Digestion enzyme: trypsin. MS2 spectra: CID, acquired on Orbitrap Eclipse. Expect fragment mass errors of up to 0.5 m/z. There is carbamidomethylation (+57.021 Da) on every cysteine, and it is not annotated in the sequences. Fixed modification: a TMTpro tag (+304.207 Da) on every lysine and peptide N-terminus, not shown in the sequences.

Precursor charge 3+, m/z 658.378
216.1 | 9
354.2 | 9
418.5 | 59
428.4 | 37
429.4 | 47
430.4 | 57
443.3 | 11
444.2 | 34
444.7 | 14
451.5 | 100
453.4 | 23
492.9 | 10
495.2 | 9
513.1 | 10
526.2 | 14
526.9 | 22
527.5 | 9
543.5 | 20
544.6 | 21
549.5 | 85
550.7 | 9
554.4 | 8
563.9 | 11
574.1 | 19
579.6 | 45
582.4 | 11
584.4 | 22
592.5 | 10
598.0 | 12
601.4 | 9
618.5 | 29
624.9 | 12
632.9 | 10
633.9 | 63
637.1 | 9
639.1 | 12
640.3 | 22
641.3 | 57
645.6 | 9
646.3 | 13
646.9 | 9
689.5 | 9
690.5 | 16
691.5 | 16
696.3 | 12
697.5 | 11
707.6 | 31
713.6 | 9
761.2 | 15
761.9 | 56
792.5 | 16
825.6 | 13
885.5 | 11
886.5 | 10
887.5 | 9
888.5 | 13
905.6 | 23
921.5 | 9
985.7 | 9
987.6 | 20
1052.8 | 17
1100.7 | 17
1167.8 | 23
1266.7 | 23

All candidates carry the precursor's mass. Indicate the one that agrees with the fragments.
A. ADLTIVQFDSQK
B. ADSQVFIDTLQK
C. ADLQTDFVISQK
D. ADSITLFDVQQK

ADSITLFDVQQK, labeled D. Matched b and y ion counts: 2 for A, 4 for B, 3 for C and 11 for D.

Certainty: 99%
Identified fragments: y1 (451.5), b9^2 (633.9), b11^2 (761.9), y2 (579.6), b6-H2O^2 (444.2), y3 (707.6), b6 (905.6), b6^2 (453.4), b8 (1167.8), b9 (1266.7), b8^2 (584.4), b7^2 (526.9), b7 (1052.8), b4 (691.5), b5 (792.5), y3-NH3 (690.5), b9-H2O^2 (624.9), y5 (921.5)